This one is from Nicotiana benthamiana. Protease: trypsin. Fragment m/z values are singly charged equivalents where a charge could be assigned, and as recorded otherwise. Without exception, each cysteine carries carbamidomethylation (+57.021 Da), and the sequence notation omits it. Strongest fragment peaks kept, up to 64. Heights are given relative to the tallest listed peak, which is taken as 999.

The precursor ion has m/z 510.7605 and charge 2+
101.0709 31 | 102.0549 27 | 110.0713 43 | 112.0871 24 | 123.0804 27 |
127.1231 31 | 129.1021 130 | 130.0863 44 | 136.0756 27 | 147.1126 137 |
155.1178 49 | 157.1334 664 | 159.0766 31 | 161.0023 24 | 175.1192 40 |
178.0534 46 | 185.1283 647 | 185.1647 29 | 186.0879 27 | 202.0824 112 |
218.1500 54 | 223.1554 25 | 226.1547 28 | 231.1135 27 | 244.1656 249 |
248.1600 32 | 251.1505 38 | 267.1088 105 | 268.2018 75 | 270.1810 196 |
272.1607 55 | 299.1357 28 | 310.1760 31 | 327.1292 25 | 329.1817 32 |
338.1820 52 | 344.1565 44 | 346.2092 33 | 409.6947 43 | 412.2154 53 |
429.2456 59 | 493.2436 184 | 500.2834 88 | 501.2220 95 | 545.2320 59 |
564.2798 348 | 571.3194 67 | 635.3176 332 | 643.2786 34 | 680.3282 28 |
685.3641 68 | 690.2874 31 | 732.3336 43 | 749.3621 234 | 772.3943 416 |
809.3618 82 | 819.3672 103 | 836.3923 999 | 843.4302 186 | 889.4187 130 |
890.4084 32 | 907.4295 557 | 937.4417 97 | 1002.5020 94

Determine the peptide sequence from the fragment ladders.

The precursor ion (m/z 510.7605, charge 2+) has a neutral mass of 1019.506 Da.

The y ions, taken from the C-terminus, build up from water plus a proton (19.018):
y1 147.1126: +128.0948 = K
y2 218.1500: +71.0374 = A
y3 346.2092: +128.0592 = Q
y4 493.2436: +147.0344 = M(+15.99)
y5 564.2798: +71.0362 = A
y6 635.3176: +71.0378 = A
y7 749.3621: +114.0445 = N
y8 836.3923: +87.0302 = S
y9 907.4295: +71.0372 = A
Gap from the last y ion to MH+: 113.08 = L/I

The b ladder begins at 1.007 (a proton) and is read from the N-terminus:
b2 185.1283: +184.1210 = possibly A + L/I
b3 272.1607: +87.0324 = S

Spectrum assigned to IASNAAM[Oxidation]QAK (calc. 1019.507 Da). Caveat: nothing in these steps tells L from I.

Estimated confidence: 99%
Annotated peaks: {"101.0709": "Q immonium", "129.1021": "y1-H2O+", "130.0863": "y1-NH3+", "147.1126": "y1+", "157.1334": "a2+", "159.0766": "int(AS)", "185.1283": "b2+", "186.0879": "int(NA)", "202.0824": "int(SN)", "218.1500": "y2+", "244.1656": "a3+", "272.1607": "b3+", "329.1817": "y3-NH3+", "344.1565": "int(ASNA)", "346.2092": "y3+", "409.6947": "y8-H2O++", "429.2456": "y4-CH4SO+", "493.2436": "y4+", "500.2834": "y5-CH4SO+", "564.2798": "y5+", "571.3194": "y6-CH4SO+", "635.3176": "y6+", "685.3641": "y7-CH4SO+", "732.3336": "y7-NH3+", "749.3621": "y7+", "772.3943": "y8-CH4SO+", "819.3672": "y8-NH3+", "836.3923": "y8+", "843.4302": "y9-CH4SO+", "889.4187": "y9-H2O+", "890.4084": "y9-NH3+", "907.4295": "y9+"}